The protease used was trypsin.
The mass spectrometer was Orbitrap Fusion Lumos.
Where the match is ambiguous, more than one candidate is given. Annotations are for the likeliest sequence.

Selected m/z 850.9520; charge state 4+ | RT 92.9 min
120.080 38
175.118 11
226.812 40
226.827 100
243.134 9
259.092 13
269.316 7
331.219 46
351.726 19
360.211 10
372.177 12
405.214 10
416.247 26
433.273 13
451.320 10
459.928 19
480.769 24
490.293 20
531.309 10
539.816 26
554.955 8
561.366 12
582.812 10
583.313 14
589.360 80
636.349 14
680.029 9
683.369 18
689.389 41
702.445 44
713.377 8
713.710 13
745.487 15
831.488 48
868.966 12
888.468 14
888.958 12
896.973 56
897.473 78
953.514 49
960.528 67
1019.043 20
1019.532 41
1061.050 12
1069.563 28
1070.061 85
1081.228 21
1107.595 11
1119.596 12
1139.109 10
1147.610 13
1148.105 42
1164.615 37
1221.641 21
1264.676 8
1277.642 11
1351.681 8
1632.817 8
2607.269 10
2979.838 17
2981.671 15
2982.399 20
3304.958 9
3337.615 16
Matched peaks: 175.118 -> y1, 331.219 -> y2, 539.816 -> y6(2+), 360.211 -> y6(3+), 689.389 -> y9(2+), 459.928 -> y9(3+), 896.973 -> y14(2+), 953.514 -> y15(2+), 1019.043 -> y16(2+), 1069.563 -> y17(2+), 713.377 -> y17(3+), 1147.610 -> y19(2+), 433.273 -> b1, 490.293 -> b2, 589.360 -> b3, 702.445 -> b4, 831.488 -> b5, 960.528 -> b6, 1107.595 -> b7, 1164.615 -> b8, 531.309 -> y6-17(2+), 888.468 -> y14-17(2+), 1061.050 -> y17-17(2+), 561.366 -> a3, 243.134 -> internal-LE, 259.092 -> internal-EE, 372.177 -> internal-LEE, 405.214 -> internal-FGVT, 120.080 -> immonium F, 713.710 -> y17(3+) 13C, 897.473 -> y14(2+) 13C
Likeliest peptide: (tmtpro)-QGVLEEFGVTMIGATADAIDK(tmtpro)AEDRR
Estimated probability: 99%
Other candidates: nothing close
Elemental formula: C134[13C]14H244N36[15N]4O48S
Monoisotopic mass: 3399.7953 Da
Precursor error: -4.8 ppm
Matched intensity: 56%
Neutral mass: 3399.779 Da
Order not fixed by the main ion series: G13-D17, A18-D20, K21-D24